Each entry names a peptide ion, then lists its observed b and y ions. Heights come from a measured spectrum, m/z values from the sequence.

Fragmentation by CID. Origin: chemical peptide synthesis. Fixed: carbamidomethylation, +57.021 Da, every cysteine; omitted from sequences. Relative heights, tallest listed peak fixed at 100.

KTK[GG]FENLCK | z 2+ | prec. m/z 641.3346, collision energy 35
230.150  8.0 b2
307.143  50.0 y2
374.703  10.0 b5++
420.228  17.0 y3
431.725  2.0 b6++
472.288  12.0 b3
488.267  14.0 b7++
526.763  13.0 y7++
534.270  55.0 y4
568.282  18.0 b8++
577.287  100.0 y8++
619.356  18.0 b4
663.313  22.0 y5
748.399  31.0 b5
810.381  76.0 y6
862.442  16.0 b6
975.526  61.0 b7
1052.519  33.0 y7
1135.556  61.0 b8
1153.567  84.0 y8

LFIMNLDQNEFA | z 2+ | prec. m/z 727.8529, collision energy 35
237.123  12.0 y2
261.160  4.0 b2
374.244  19.0 b3
480.209  20.0 y4
505.284  23.0 b4
608.267  10.0 y5
619.327  20.0 b5
732.411  4.0 b6
836.378  22.0 y7
847.438  9.0 b7
950.421  29.0 y8
975.497  16.0 b8
1081.462  11.0 y9
1089.540  3.0 b9
1218.582  100.0 b10

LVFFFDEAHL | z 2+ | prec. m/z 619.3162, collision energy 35
213.160  21.0 b2
269.161  4.0 y2
340.198  2.0 y3
360.228  18.0 b3
469.241  4.0 y4
507.297  15.0 b4
513.240  67.0 y8++
553.769  37.0 b9++
562.774  29.0 y9++
584.267  20.0 y5
654.365  13.0 b5
731.336  36.0 y6
769.392  6.0 b6
878.404  33.0 y7
898.435  2.0 b7
969.472  5.0 b8
1025.473  100.0 y8
1106.531  2.0 b9
1124.541  2.0 y9

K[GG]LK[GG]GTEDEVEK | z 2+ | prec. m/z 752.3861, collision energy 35
276.155  5.0 y2
356.229  24.0 b2
375.224  13.0 y3
504.266  26.0 y4
574.775  2.0 y9++
598.367  80.0 b3
614.812  2.0 b9++
619.293  13.0 y5
631.317  6.0 y10++
655.389  5.0 b4
679.333  9.0 b10++
849.384  9.0 y7
885.479  7.0 b6
906.405  100.0 y8
1000.506  20.0 b7
1129.548  10.0 b8
1148.543  58.0 y9
1228.617  17.0 b9
1261.627  6.0 y10
1357.659  13.0 b10

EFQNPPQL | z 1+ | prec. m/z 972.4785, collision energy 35
357.213  5.0 y3
454.266  100.0 y4
568.309  17.0 y5
616.273  5.0 b5
696.367  7.0 y6
713.325  2.0 b6
841.384  11.0 b7
843.436  1.0 y7

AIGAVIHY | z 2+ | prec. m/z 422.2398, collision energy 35
182.081  37.0 y1
185.128  28.0 b2
242.150  4.0 b3
301.668  2.0 y5++
313.187  8.0 b4
319.140  3.0 y2
330.179  1.0 y6++
331.703  5.0 b7++
386.721  3.0 y7++
412.255  20.0 b5
432.224  11.0 y3
525.340  3.0 b6
531.293  13.0 y4
602.330  3.0 y5
659.351  100.0 y6
662.398  43.0 b7

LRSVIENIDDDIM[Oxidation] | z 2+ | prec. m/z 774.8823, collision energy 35
270.192  2.0 b2
279.137  20.0 y2
357.224  4.0 b3
394.164  6.0 y3
456.293  12.0 b4
509.191  12.0 y4
569.377  52.0 b5
624.218  36.0 y5
635.817  60.0 b11++
692.359  54.0 b12++
698.420  58.0 b6
718.340  70.0 y12++
737.302  36.0 y6
812.462  30.0 b7
851.345  30.0 y7
925.547  98.0 b8
980.388  32.0 y8
1040.573  38.0 b9
1093.472  14.0 y9
1155.600  24.0 b10
1192.540  2.0 y10
1270.627  48.0 b11
1279.572  6.0 y11
1383.711  100.0 b12

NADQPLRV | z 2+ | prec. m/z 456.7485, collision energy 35
186.087  43.0 b2
274.187  22.0 y2
301.114  12.0 b3
306.695  2.0 y5++
364.208  5.0 y6++
387.271  3.0 y3
398.209  62.0 b7++
399.727  9.0 y7++
429.173  43.0 b4
484.324  100.0 y4
612.383  41.0 y5
639.310  10.0 b6
727.410  84.0 y6
795.411  3.0 b7
798.447  2.0 y7

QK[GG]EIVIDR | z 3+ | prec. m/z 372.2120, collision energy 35
175.119  2.0 y1
202.119  15.0 y3++
251.653  18.0 y4++
290.146  17.0 y2
307.169  6.0 b4++
308.195  3.0 y5++
356.703  53.0 b5++
403.230  100.0 y3
413.245  6.0 b6++
500.246  2.0 b3
502.298  15.0 y4
613.330  7.0 b4
712.399  6.0 b5

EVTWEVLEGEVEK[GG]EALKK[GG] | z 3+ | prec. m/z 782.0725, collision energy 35
229.118  1.0 b2
261.156  6.0 y1
330.166  2.0 b3
389.251  7.0 y2
472.780  8.0 y6++
502.335  10.0 y3
516.245  4.0 b4
537.301  4.0 y7++
573.372  8.0 y4
645.288  3.0 b5
651.357  6.0 y9++
679.867  37.0 y10++
702.414  5.0 y5
744.356  65.0 b6
800.931  65.0 y12++
850.465  43.0 y13++
857.440  4.0 b7
886.423  3.0 b14++
914.986  100.0 y14++
921.941  2.0 b15++
944.552  1.0 y6
978.483  2.0 b16++
986.483  3.0 b8
1008.026  66.0 y15++
1042.531  2.0 b17++
1043.504  1.0 b9
1058.550  90.0 y16++
1172.547  2.0 b10

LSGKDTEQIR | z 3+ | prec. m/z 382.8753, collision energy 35
175.119  2.0 y1
201.123  15.0 b2
288.203  4.0 y2
301.661  2.0 b6++
366.182  11.0 b7++
416.262  13.0 y3
430.211  3.0 b8++
445.241  2.0 y7++
473.751  72.0 y8++
501.267  2.0 b5
517.267  100.0 y9++
545.304  1.0 y4
761.379  2.0 y6